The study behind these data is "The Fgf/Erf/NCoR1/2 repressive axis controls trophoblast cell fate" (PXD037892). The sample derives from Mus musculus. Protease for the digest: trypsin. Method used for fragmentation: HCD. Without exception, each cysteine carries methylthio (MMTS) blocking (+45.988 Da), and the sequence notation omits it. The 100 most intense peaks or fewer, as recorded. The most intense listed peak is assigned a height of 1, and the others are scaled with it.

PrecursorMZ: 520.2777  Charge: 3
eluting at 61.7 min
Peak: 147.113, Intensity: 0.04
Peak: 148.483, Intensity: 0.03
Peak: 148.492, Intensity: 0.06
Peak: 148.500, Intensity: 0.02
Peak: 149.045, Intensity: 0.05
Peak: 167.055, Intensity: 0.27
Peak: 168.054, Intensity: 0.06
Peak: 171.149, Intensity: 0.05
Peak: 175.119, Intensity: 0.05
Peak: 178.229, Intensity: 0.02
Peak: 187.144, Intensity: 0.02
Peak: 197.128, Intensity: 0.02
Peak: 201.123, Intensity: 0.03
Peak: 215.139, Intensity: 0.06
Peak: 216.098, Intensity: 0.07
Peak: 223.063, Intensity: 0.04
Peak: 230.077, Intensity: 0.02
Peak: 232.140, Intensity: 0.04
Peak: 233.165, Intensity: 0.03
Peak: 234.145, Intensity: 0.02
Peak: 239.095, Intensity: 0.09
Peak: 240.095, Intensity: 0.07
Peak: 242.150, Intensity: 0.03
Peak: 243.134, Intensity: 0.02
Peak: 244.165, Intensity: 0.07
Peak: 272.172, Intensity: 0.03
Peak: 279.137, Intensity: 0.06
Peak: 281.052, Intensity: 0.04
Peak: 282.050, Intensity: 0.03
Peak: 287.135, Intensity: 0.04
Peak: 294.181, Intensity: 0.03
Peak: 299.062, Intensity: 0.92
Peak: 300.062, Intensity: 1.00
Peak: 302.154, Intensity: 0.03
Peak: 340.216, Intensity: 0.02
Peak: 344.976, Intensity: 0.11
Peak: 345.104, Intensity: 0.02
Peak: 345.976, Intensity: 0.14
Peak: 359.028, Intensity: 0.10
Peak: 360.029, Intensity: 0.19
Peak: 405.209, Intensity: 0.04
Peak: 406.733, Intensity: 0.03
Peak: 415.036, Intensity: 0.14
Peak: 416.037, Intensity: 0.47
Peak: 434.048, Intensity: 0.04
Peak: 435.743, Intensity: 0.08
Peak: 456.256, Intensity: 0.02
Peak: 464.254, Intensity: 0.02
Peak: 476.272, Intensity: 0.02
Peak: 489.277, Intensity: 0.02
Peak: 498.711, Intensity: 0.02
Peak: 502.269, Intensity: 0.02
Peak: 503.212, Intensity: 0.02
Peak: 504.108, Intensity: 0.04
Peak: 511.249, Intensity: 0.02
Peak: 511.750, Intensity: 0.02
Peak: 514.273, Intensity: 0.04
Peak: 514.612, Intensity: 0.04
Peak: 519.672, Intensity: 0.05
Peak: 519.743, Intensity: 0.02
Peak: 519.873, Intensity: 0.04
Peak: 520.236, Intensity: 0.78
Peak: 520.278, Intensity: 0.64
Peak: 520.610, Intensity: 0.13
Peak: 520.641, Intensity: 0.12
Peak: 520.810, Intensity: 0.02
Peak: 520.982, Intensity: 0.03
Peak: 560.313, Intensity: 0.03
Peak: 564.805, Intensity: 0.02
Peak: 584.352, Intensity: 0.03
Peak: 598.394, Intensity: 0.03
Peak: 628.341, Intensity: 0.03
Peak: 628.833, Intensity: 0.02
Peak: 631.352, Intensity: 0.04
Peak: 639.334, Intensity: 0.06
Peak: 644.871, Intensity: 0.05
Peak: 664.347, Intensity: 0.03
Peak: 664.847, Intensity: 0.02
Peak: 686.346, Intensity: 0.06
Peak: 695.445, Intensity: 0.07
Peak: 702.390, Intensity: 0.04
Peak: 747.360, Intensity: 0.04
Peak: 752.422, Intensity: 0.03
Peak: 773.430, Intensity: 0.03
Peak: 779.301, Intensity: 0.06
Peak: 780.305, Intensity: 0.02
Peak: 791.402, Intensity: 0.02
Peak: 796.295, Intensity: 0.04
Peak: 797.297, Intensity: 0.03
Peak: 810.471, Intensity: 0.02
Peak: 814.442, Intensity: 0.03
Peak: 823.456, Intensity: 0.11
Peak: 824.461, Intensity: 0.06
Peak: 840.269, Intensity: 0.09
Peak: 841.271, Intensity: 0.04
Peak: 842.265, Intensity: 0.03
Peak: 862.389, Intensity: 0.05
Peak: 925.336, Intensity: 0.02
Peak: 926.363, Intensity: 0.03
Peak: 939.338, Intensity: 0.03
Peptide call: RALDKLDGTEIN[+0.9840]GR
Confidence: 0.50
Could also be: other - 0.50
Fragment annotation: y1 (175.119), y2 (232.140), y7 (747.360), y8 (862.389), b4 (456.256), b5 (584.352), b7(2+) (406.733), b12(2+) (664.347), b6-18(2+) (340.216), precursor-18(3+) (514.273), precursor(3+) (520.278), precursor-18(3+) iso1 (514.612), precursor(3+) iso1 (520.610), b12(2+) iso1 (664.847)